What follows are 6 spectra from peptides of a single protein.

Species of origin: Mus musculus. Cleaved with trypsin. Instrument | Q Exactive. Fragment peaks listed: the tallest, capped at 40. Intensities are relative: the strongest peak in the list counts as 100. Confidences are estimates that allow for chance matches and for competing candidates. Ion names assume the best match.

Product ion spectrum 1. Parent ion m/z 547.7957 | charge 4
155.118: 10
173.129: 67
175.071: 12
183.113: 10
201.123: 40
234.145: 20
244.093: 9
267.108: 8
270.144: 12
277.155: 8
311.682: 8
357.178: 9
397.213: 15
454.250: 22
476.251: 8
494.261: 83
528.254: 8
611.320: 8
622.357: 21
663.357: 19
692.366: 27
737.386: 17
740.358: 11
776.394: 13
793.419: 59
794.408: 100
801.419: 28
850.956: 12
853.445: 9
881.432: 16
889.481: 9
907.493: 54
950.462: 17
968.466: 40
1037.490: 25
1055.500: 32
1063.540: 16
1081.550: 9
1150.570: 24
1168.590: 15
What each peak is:
* 173.129 = a2
* 175.071 = int. SS
* 183.113 = b2-H2O
* 201.123 = b2
* 234.145 = y2
* 267.108 = int. HE
* 270.144 = b3-H2O
* 311.682 = y5++
* 357.178 = b4-H2O
* 397.213 = y3
* 454.250 = y8++
* 476.251 = y4-H2O
* 494.261 = y4
* 622.357 = y5
* 663.357 = y18+++
* 692.366 = y19+++
* 737.386 = y6
* 776.394 = y7-H2O
* 794.408 = y7
* 801.419 = y14++
* 850.956 = y15++
* 853.445 = b8
* 889.481 = y8-H2O
* 907.493 = y8
* 1063.540 = b10-H2O
* 1081.550 = b10
* 1150.570 = b11-H2O
* 1168.590 = b11
Peptide call: LSSSIVHEIDSILGN[Deamidated]KPYSK
Est. probability: 90%
Alternatives: none

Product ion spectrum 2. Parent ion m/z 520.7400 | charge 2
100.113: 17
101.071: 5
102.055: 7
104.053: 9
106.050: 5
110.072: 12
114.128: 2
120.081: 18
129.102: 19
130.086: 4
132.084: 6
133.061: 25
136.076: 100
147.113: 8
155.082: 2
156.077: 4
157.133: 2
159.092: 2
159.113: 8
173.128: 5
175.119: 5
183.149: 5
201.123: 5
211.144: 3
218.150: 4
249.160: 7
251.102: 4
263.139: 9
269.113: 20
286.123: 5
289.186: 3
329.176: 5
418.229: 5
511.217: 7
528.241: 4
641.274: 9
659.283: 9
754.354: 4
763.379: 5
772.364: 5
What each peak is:
* 101.071 = a1
* 104.053 = Imm-M
* 106.050 = y1
* 136.076 = Imm-Y
* 155.082 = int. PG
* 251.102 = y2-H2O
* 269.113 = y2
* 286.123 = int. PGM
* 511.217 = b6-NH3
* 528.241 = b6
* 641.274 = b7-H2O
* 659.283 = b7
* 772.364 = b8
Peptide call: QTGSPGMIYS
Est. probability: 98%
Alternatives: none

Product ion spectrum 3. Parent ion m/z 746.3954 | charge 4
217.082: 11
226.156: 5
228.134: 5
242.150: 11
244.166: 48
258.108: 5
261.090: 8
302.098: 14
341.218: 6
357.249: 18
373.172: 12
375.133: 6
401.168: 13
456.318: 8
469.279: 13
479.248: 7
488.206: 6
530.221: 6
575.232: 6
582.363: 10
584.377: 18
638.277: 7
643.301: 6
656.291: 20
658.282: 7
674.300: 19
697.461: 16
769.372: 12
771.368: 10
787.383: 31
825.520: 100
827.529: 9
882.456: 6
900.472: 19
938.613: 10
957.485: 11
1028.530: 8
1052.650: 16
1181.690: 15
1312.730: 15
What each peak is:
* 217.082 = a2
* 226.156 = y2-H2O
* 228.134 = int. NI
* 242.150 = int. QL
* 244.166 = y2
* 258.108 = int. EQ
* 261.090 = int. ME
* 302.098 = b3
* 341.218 = int. IQV
* 357.249 = y3
* 373.172 = a4
* 375.133 = int. MEN
* 401.168 = b4
* 456.318 = y4
* 575.232 = b6
* 584.377 = y5
* 656.291 = b7-H2O
* 674.300 = b7
* 697.461 = y6
* 769.372 = b8-H2O
* 787.383 = b8
* 825.520 = y8
* 882.456 = b9-H2O
* 900.472 = b9
* 938.613 = y9
* 957.485 = b10
* 1028.530 = b11
* 1052.650 = y10
* 1181.690 = y11
* 1312.730 = y12
Peptide call: N[Deamidated]EGVSSVLLGASNAEQLMENIGAIQVLPK
Est. probability: 98%
Alternatives: none

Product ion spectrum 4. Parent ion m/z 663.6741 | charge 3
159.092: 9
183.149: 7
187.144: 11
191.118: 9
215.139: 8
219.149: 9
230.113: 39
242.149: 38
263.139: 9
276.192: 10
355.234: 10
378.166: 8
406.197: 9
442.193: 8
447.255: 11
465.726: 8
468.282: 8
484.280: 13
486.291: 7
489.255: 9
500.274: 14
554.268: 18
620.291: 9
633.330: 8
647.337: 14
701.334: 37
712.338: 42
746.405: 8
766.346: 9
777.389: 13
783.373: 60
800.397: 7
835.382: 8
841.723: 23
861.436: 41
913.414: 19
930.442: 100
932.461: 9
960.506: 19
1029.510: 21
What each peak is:
* 230.113 = y2
* 242.149 = b2
* 263.139 = int. YV
* 355.234 = b3
* 378.166 = int. YVD
* 406.197 = int. LEY
* 442.193 = y4
* 465.726 = y8++
* 484.280 = b4
* 489.255 = int. FANR
* 647.337 = b5
* 712.338 = y6
* 746.405 = b6
* 766.346 = y7-NH3
* 783.373 = y7
* 861.436 = b7
* 913.414 = y8-NH3
* 930.442 = y8
* 960.506 = b8
* 1029.510 = y9
Peptide call: LQLEYVDVVFANRPDPN
Est. probability: 99%
Alternatives: none

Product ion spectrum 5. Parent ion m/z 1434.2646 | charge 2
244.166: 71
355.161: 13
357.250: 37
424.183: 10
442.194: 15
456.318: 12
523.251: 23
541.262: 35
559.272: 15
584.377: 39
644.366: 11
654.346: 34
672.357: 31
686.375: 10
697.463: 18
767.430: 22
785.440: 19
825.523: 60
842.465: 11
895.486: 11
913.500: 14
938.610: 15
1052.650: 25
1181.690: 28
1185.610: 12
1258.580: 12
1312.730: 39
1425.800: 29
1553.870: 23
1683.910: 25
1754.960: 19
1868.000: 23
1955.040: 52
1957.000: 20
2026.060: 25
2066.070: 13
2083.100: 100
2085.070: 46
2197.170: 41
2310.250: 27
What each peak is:
* 244.166 = y2
* 355.161 = b4-H2O
* 357.250 = y3
* 442.194 = b5-H2O
* 456.318 = y4
* 541.262 = b6-H2O
* 559.272 = b6
* 584.377 = y5
* 644.366 = a7
* 654.346 = b7-H2O
* 672.357 = b7
* 697.463 = y6
* 767.430 = b8-H2O
* 785.440 = b8
* 825.523 = y8
* 842.465 = b9
* 895.486 = b10-H2O
* 913.500 = b10
* 938.610 = y9
* 1052.650 = y10
* 1181.690 = y11
* 1185.610 = b13
* 1312.730 = y12
* 1425.800 = y13
* 1553.870 = y14
* 1868.000 = y17
* 1955.040 = y18
* 2026.060 = y19
* 2066.070 = y20-NH3
* 2083.100 = y20
Peptide call: EGVSSVLLGASNAEQLMENIGAIQVLPK
Est. probability: 99%
Alternatives: none

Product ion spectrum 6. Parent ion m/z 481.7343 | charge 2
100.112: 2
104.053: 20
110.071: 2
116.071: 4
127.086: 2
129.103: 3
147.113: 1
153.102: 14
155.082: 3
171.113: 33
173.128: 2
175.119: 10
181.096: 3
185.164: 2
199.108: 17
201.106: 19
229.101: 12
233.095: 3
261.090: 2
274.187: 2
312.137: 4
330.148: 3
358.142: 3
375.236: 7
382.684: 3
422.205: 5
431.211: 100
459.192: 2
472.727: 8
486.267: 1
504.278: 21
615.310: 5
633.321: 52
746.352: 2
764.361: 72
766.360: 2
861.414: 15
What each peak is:
* 104.053 = Imm-M
* 171.113 = a2
* 175.119 = y1
* 181.096 = b2-H2O
* 199.108 = b2
* 201.106 = int. PM-CO
* 229.101 = int. PM
* 233.095 = int. ME-CO
* 261.090 = int. ME
* 274.187 = y2
* 312.137 = b3-H2O
* 330.148 = b3
* 358.142 = int. PME
* 375.236 = y3
* 382.684 = y6++
* 422.205 = y7-H2O++
* 431.211 = y7++
* 459.192 = b4
* 472.727 = precursor-H2O++
* 486.267 = y4-H2O
* 504.278 = y4
* 615.310 = y5-H2O
* 633.321 = y5
* 746.352 = y6-H2O
* 764.361 = y6
* 861.414 = y7
Peptide call: TPMEETVR
Est. probability: 99%
Alternatives: none

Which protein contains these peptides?
Voltage-gated potassium channel subunit beta-2 (Kcnab2, P62482).

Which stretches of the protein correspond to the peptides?
QTGSPGMIYS (17-26), LQLEYVDVVFANRPDPN (147-163), TPMEETVR (164-171), NEGVSSVLLGASNAEQLMENIGAIQVLPK (314-342), EGVSSVLLGASNAEQLMENIGAIQVLPK (315-342), LSSSIVHEIDSILGNKPYSK (343-362).

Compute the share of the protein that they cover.
23% of the protein: 84 of 367 residues.